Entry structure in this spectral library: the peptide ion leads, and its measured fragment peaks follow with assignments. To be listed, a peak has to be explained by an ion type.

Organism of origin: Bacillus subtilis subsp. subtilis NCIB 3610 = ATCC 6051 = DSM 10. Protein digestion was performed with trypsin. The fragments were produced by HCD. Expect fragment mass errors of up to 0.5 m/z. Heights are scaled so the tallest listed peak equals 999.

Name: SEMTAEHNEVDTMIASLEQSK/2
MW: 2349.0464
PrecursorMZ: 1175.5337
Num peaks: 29
216.06 151 y2-18
217.04 384 b2
234.17 384 y2
330.17 106 b3-18
348.12 137 b3
362.21 631 y3
363.21 141 y3 13C
431.15 124 b4-18
449.01 170 b4
473.14 234 y4-18
491.14 574 y4
502.22 206 b5-18
604.24 367 y5
631.12 221 b6-18
691.26 946 y6
762.57 999 y7
786.16 520 b7
851.60 553 y15(2+)
875.37 409 y8
900.30 275 b8
1001.94 226 y18(2+)
1029.35 333 b9
1030.32 131 b9 13C
1067.62 273 y19(2+)
1090.48 171 y10-17
1107.55 300 y10
1128.33 443 b10
1129.35 152 b10 13C
1166.84 931 precursor-18(2+)
Est. probability: 99%

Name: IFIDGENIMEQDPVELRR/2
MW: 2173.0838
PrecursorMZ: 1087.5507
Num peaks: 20
233.19 108 a2
261.16 134 b2
444.29 102 y3
489.22 47 b4
528.21 39 b5-18
675.20 42 b6
750.31 71 y12(2+)
752.37 197 y6-17
769.42 999 y6
770.49 190 y6 13C
772.22 44 b7-17
789.32 136 b7
790.46 27 b7 13C
843.42 577 y14(2+)
874.38 32 a8
885.43 42 b8-17
902.29 97 b8
903.41 37 b8 13C
1124.57 30 y9-17
1141.51 34 y9
Est. probability: 99%

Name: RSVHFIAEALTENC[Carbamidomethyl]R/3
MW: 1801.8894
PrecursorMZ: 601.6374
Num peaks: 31
240.66 399 b4(2+)
244.22 104 b2
314.32 999 b5(2+) or b8(3+)
343.15 142 b3
370.78 507 b6(2+)
406.33 475 b7(2+)
449.18 204 y3
452.20 104 a4 or b12(3+)
470.82 593 b8(2+)
480.22 921 b4
481.22 139 b4 13C
506.40 401 b9(2+)
561.24 52 y4-17
578.13 216 y4
627.24 437 b5
628.23 116 b5 13C
679.25 645 y5
680.27 145 y5 13C
740.26 108 b6
774.39 68 y6-18
792.22 333 y6
811.46 75 b7
863.30 344 y7
864.45 108 y7 13C
940.43 82 b8
992.34 202 y8
993.35 104 y8 13C
1011.45 84 b9
1063.46 403 y9
1064.55 196 y9 13C
1176.54 76 y10
Est. probability: 99%

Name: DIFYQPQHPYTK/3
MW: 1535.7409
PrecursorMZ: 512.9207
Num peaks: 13
201.14 999 a2
229.14 168 b2
248.20 78 y2
411.18 55 y3
435.92 122 y7(2+)
508.22 273 y4
509.15 55 y4 13C
581.44 46 y9(2+)
627.21 67 y5-18
645.13 91 y5 or b10(2+)
654.98 102 y10(2+)
870.35 505 y7
871.49 169 y7 13C
Est. probability: 99%